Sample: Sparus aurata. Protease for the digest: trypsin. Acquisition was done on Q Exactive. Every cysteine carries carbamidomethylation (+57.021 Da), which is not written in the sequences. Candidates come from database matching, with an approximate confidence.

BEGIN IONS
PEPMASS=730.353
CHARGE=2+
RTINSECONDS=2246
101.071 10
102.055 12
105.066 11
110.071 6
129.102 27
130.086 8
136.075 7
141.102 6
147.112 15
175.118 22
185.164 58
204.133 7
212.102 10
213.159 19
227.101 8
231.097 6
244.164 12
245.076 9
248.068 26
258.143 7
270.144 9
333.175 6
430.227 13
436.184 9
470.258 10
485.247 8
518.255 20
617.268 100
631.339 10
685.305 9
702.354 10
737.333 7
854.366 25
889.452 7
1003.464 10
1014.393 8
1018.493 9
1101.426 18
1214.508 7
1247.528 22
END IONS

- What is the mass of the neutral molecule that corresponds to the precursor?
  1458.691 Da, the result of (m/z minus 1.00728) times 2.

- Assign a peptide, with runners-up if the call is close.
  LVDEDEQLGQEGK, 90%

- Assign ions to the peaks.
  y1 = 147.11; y2 = 204.13; y3 = 333.18; y5 = 518.26; y6 = 631.34; y9 = 1003.46; y11 = 1247.53; b2 = 213.16; y1-H2O = 129.10; y1-NH3 = 130.09; a2 = 185.16; imm(Q) = 101.07; imm(E) = 102.06
Likely co-fragmented peptide: SCLSCPASYCEK/2 at m/z 731.29, with b2 = 248.07; y3 = 436.18; y7 = 854.37; y8 = 1014.39; y9 = 1101.43; y10 = 1214.51